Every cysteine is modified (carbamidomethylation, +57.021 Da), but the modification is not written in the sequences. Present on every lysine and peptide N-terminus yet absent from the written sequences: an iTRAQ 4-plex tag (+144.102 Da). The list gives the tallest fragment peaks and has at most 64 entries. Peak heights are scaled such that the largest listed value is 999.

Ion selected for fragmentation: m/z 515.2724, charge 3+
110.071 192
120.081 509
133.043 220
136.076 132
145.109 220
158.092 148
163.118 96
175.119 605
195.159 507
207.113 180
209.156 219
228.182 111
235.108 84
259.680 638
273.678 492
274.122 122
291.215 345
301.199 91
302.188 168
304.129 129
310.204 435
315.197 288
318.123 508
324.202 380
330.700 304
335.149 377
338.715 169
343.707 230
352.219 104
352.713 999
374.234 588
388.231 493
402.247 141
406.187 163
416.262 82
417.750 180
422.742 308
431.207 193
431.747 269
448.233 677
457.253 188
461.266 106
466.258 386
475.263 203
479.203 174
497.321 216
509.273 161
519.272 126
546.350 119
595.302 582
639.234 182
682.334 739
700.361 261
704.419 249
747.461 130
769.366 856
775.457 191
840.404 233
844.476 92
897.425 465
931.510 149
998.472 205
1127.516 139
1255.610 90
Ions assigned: {"175.119": "y1 +R", "335.149": "y2 +C", "448.233": "y3 +L", "595.302": "y4 +F", "682.334": "y5 +S", "769.366": "y6 +S", "840.404": "y7 +A", "897.425": "y8 +G", "998.472": "y9 +T", "1127.516": "y10 +E", "209.156": "b1(2+) +K", "546.350": "b2 +E", "273.678": "b2(2+)", "324.202": "b3(2+) +T", "704.419": "b4 +G", "352.713": "b4(2+)", "775.457": "b5 +A", "388.231": "b5(2+)", "431.747": "b6(2+) +S", "475.263": "b7(2+) +S", "158.092": "y1-NH3", "318.123": "y2-NH3", "431.207": "y3-NH3", "315.197": "b3-H2O(2+)", "343.707": "b4-H2O(2+)", "844.476": "b6-H2O", "422.742": "b6-H2O(2+)", "931.510": "b7-H2O", "466.258": "b7-H2O(2+)", "747.461": "a5", "509.273": "p-H2O(3+)", "207.113": "internal-SF-CO", "235.108": "internal-SF", "274.122": "internal-LC", "120.081": "immonium F", "133.043": "immonium C(cam)", "145.109": "cleaved tag"}
Rank 1: KETGASSFLCR
Assignment confidence: 0.90
Mods: only the fixed ones
Elemental formula: C60[13C]6H110N18[15N]2O20S
Theoretical neutral mass: 1542.8068 Da
Precursor error: -7.4 ppm
Share of listed intensity explained: 68%
Bond coverage: 10 of 10
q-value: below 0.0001
Residues the ladder does not order: none

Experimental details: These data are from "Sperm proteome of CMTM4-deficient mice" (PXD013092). The sample material stems from Mus musculus. Conditions of this sample: material: sperm; itraq mix: Cmtm4 knockout and wild type. Digestion: trypsin. The experiment used Q Exactive as its mass spectrometer.